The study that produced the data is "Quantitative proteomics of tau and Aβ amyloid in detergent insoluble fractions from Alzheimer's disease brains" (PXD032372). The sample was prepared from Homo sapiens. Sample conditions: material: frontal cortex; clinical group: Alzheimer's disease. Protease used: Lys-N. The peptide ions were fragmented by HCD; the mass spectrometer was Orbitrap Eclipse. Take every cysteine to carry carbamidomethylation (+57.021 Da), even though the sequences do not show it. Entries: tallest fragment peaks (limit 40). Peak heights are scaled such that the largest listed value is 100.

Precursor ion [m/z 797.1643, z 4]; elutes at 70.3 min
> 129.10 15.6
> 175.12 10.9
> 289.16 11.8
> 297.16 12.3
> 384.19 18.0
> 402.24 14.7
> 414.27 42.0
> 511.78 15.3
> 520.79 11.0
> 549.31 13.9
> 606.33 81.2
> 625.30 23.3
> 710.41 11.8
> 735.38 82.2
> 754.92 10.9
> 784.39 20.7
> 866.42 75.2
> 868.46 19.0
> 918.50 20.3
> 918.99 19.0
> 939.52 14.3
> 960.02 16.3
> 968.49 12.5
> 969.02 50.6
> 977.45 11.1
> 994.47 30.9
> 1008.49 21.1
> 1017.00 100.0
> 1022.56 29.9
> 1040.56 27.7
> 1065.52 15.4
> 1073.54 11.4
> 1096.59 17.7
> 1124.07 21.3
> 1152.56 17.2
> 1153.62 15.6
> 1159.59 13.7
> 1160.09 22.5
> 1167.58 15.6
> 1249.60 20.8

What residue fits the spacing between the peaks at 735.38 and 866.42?
A difference of 131.04 is observed; it matches methionine (M), residue mass 131.04.

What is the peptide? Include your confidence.
KTALPAQSAATLPARTQETPSAQMEGFLNR - 99%

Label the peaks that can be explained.
1017.00 y18++ | 735.38 y6 | 606.33 y5 | 866.42 y7 | 969.02 b19++ | 414.27 b4 | 994.47 y8 | 1022.56 b11-H2O | 1040.56 b11 | 625.30 y11++ | 1160.09 y21++ 13C | 1124.07 y20++ | 1008.49 y18-NH3++ | 1249.60 y11 | 918.50 b18++ | 384.19 PAQS internal | 1096.59 b22++ | 1152.56 y10 | 960.02 b19-H2O++ | 1065.52 y9 | 511.78 b11-H2O++ | 402.24 y3 | 939.52 b10 | 549.31 y4 | 1159.59 y21++ | 297.16 PAQ internal | 289.16 y2 | 710.41 b7 | 1073.54 y19++ | 977.45 y8-NH3 | 520.79 b11++ | 175.12 y1

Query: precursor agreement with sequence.
The calculated value is m/z 797.1648, and the resulting error is -0.6 ppm.

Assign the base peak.
Peak m/z 1017.00 -> y18++: the last 18 residues (PARTQETPSAQMEGFLNR), charge 2+.

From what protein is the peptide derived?
Spectrin beta chain, non-erythrocytic 1 (SPTBN1, Q01082), residues 2177 to 2206.

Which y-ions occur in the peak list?
y1, y2, y3, y4, y5, y6, y7, y8, y9, y10, y11, y18, y19, y20 and y21.